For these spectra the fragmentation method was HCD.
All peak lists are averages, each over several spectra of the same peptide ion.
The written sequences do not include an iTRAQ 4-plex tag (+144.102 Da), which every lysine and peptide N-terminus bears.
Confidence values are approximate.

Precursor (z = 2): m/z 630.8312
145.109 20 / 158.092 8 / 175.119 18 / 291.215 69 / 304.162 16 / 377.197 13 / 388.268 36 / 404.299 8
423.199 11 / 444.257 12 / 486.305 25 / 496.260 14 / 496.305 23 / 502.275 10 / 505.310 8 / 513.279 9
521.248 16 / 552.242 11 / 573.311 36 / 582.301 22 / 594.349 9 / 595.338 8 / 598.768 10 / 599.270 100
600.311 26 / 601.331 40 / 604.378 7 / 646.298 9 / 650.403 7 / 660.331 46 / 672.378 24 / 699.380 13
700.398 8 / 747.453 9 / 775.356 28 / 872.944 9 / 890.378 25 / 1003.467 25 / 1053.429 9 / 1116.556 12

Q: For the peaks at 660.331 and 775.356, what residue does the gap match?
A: The peaks are 115.025 apart, matching aspartate (D) with residue mass 115.027.

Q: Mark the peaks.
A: whole tag = 145.11, y1-NH3 = 158.09, y1 = 175.12, y2 = 304.16, b3 = 486.31, b4 = 601.33, y5 = 660.33, b5 = 700.40, y6 = 775.36, y7 = 890.38, y8 = 1003.47

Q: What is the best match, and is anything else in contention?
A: LLDDVQEER
Confidence: 99%
Competing matches: n/a

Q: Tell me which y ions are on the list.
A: y1, y2, y5, y6, y7 and y8.

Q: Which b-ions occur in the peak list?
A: b3, b4 and b5.